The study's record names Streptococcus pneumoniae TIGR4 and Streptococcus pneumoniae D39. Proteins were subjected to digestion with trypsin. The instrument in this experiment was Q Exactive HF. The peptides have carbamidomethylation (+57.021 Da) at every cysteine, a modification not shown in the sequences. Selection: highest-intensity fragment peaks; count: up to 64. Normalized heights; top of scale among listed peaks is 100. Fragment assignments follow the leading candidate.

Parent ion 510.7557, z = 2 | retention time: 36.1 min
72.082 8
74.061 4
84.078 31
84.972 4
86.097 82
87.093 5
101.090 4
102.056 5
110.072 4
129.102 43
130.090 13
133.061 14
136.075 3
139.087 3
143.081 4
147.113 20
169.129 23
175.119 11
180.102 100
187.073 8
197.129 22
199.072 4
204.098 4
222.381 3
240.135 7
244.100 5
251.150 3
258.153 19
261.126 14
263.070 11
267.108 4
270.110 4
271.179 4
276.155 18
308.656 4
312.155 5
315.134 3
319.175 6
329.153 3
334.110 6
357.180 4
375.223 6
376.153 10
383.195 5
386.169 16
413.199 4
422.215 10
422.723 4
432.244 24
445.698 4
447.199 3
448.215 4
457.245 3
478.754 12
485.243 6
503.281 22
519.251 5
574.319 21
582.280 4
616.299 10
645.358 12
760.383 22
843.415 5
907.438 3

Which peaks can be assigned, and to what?
y1 +K at 147.113, y2 +E at 276.155, y3 +V at 375.223, y4 +G at 432.244, y5 +A at 503.281, y6 +A at 574.319, y7 +A at 645.358, y8 +D at 760.383, b2 +LM[Oxidation] at 261.126, b3 +D at 376.153, y1-H2O at 129.102, y9-CH4SO at 843.415, y9-NH3²⁺ at 445.698, b2-CH4SO at 197.129, b3-CH4SO at 312.155, b4-CH4SO at 383.195, prec-CH4SO²⁺ at 478.754, V immonium at 72.082, L/I immonium at 86.097, E immonium at 102.056

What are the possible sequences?
LM[Oxidation]DAAAGVEK
Probability correct: 99%

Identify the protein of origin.
PTS system mannose-specific EIIAB component (manL, A0A0H2ZLY8, Streptococcus pneumoniae), residues 108 to 117.

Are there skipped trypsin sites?
Missed sites: 0.

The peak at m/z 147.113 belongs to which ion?
It is y1 at m/z 147.113: the last residue (K), charge 1+.